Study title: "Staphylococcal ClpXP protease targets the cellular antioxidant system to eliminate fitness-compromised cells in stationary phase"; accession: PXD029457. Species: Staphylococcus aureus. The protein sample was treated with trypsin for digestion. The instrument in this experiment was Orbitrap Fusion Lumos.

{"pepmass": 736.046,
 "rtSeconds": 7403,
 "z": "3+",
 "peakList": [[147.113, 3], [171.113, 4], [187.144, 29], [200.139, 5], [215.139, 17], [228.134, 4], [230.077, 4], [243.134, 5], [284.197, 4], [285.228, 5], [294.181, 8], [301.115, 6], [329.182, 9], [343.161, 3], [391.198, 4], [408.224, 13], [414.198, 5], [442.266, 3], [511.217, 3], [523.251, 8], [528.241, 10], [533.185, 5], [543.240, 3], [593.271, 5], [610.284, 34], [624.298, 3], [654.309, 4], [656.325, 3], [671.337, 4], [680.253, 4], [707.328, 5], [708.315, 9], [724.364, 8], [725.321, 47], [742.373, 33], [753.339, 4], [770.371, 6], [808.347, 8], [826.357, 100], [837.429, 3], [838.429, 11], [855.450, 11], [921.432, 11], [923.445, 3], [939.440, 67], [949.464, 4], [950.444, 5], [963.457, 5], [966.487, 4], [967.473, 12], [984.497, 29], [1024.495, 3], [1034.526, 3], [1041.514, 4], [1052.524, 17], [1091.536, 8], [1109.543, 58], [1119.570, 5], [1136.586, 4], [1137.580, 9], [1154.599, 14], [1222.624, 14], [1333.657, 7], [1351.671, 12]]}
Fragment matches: y1 +K (147.113), y2 +F (294.181), y3 +N (408.224), y4 +D (523.251), y5 +S (610.284), y7 +TD (826.357), y8 +L (939.440), y9 +L (1052.524), y10 +G (1109.543), y11 +I (1222.624), y12 +E (1351.671), b2 +TL (215.139), b3 +N (329.182), b4 +I (442.266), b6 +DN (671.337), b7 +A (742.373), b8 +I (855.450), b9 +E (984.497), b11 +IG (1154.599), y3-17 (391.198), y7-18 (808.347), y8-18 (921.432), y9-18 (1034.526), y10-18 (1091.536), y12-18 (1333.657), b6-17 (654.309), b7-18 (724.364), b8-17 (838.429), b9-18 (966.487), b9-17 (967.473), b11-18 (1136.586), b11-17 (1137.580), a2 (187.144), int. IG (171.113), int. LN-28 (200.139), int. LN (228.134), int. DN (230.077), int. IE (243.134), int. IGL (284.197), int. DNA (301.115), int. NID (343.161), int. IDNA (414.198)
First choice: TLNIDNAIEIGLLTDSDNFK (confidence 99%)
Molecular formula: C96H156N24O35
From protein: Phosphoribosylformylglycinamidine synthase subunit PurL (purL, P65900)